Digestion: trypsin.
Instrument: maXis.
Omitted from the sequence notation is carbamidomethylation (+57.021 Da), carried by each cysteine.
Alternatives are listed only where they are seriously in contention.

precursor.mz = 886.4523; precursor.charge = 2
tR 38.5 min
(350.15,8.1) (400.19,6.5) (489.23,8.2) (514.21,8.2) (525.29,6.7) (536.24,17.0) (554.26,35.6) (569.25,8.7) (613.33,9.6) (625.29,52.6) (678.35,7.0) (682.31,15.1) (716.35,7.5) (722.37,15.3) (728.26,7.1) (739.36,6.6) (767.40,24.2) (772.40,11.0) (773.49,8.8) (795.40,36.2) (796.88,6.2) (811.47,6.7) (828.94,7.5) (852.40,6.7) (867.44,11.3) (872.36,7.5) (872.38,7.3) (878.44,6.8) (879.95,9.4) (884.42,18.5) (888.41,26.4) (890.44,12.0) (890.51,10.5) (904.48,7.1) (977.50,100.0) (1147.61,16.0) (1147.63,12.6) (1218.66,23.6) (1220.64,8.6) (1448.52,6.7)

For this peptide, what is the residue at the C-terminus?
Arginine, i.e. R.

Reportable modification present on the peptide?
No, there is none to report.

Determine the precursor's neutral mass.
The m/z less the proton mass (1.00728), all multiplied by 2, is 1770.890 Da.

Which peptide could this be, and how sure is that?
DITSHAGLPTGSVYPTR
Match probability: 99%
Other contenders: none

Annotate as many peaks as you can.
722.37 y(6)
977.50 y(9)
1147.61 y(11)
1218.66 y(12)
678.35 y(13) 2+
772.40 y(15) 2+
828.94 y(16) 2+
554.26 b(5)
625.29 b(6)
682.31 b(7)
795.40 b(8)
536.24 b(5)-H2O
767.40 a(8)

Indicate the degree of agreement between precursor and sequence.
0.0 ppm, based on a calculated m/z of 886.4523.

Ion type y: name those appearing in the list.
y6, y9, y11, y12, y13, y15 and y16.

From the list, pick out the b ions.
b5, b6, b7 and b8.

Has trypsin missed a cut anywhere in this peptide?
Zero missed sites.